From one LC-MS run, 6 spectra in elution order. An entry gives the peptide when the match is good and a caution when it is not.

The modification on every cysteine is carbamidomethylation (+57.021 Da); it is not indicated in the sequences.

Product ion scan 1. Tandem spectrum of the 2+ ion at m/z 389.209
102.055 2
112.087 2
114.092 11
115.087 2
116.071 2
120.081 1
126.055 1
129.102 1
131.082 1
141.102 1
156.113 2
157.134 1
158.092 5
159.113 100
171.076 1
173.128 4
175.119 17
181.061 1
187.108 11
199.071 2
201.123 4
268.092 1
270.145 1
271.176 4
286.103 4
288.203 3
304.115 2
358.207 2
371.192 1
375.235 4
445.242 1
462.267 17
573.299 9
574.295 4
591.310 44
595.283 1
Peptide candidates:
#1 SVESSLR (prob. 98%)
Theoretical neutral mass: 776.4028 Da | Organism: Homo sapiens
Fragment assignments: 102.055 E immonium | 112.087 R-NH3 immonium | 158.092 y_1-NH3 | 159.113 a_2 | 173.128 SL-CO internal | 175.119 y_1 | 187.108 b_2 | 201.123 SL internal | 271.176 y_2-NH3 | 286.103 ESS-H2O internal | 288.203 y_2 | 304.115 ESS internal | 358.207 y_3-NH3 | 375.235 y_3 | 445.242 y_4-NH3 | 462.267 y_4 | 573.299 y_5-H2O | 591.310 y_5

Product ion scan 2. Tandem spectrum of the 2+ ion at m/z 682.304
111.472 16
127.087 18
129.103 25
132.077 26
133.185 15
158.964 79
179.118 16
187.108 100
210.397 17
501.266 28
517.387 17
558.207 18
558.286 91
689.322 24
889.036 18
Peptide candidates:
#1 DVNCSVMGPQEK (prob. 90%)
Theoretical neutral mass: 1362.5908 Da | Organism: Homo sapiens
Fragment assignments: 129.103 y_1-H2O | 187.108 a_2 | 501.266 y_4 | 558.207 b_5-H2O | 558.286 y_5 | 689.322 y_6

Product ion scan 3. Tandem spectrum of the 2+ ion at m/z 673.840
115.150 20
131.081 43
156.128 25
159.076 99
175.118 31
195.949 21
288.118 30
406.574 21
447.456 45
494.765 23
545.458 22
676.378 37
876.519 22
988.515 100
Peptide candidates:
#1 SAEAPQSPAVYAR (prob. 90%)
Theoretical neutral mass: 1345.6626 Da | Organism: Homo sapiens
Fragment assignments: 131.081 a_2 | 159.076 b_2 | 175.118 y_1 | 288.118 b_3 | 494.765 y_9++ | 676.378 y_6 | 988.515 y_9

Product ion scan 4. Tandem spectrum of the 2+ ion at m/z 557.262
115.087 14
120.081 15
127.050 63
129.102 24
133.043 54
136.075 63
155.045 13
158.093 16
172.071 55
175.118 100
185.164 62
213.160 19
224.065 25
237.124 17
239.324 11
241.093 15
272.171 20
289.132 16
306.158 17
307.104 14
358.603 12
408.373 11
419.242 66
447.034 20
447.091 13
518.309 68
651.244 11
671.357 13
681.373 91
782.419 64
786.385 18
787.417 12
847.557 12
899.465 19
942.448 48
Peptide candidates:
#1 GNCTYVLMR (prob. 99%)
Theoretical neutral mass: 1112.5107 Da | Organism: Homo sapiens
Fragment assignments: 133.043 C(cam) immonium | 136.075 Y immonium | 155.045 b_2-NH3 | 158.093 y_1-NH3 | 172.071 b_2 | 175.118 y_1 | 185.164 VL-CO internal | 213.160 VL internal | 289.132 y_2-NH3 | 306.158 y_2 | 419.242 y_3 | 518.309 y_4 | 681.373 y_5 | 782.419 y_6 | 942.448 y_7

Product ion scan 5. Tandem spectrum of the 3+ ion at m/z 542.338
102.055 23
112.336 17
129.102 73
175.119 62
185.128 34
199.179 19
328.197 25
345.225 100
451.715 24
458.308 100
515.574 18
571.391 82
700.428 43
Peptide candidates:
#1 LAVKLDITAEILAVR (prob. 90%)
Theoretical neutral mass: 1623.9923 Da | Organism: Homo sapiens
Fragment assignments: 102.055 E immonium | 175.119 y_1 | 185.128 b_2 | 328.197 y_3-NH3 | 345.225 y_3 | 458.308 y_4 | 571.391 y_5 | 700.428 y_6

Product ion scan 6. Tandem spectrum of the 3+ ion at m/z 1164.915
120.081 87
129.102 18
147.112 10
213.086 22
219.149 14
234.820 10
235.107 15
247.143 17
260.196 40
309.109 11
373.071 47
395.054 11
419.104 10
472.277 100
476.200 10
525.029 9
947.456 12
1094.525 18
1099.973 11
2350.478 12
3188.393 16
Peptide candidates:
#1 VFSTSPAKDSLSFEDFLDLLSVFSDTATPDIK (prob. 60%)
Fragment assignments: 120.081 F immonium | 129.102 y_1-H2O | 147.112 y_1 | 213.086 PD internal | 219.149 a_2 | 235.107 FS internal | 247.143 b_2 | 260.196 y_2 | 472.277 y_4 | 947.456 y_9 | 1094.525 y_10

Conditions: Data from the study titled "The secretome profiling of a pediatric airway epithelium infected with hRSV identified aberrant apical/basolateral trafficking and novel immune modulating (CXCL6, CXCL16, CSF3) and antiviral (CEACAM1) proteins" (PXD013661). The sample originates from Homo sapiens. Secretome of well-differentiated pediatric bronchial epithelial cultures was profiled after hRSV infection or mock infection. Apical and basolateral secretions were collected at 96 hours post-infection from cultures of three donors and compared by label-free proteomics. Sample details: material: well-differentiated pediatric bronchial epithelial cell culture secretome; time: 96 hours post-infection. Protein digestion was performed with trypsin. Instrument = Q Exactive; fragmentation = HCD.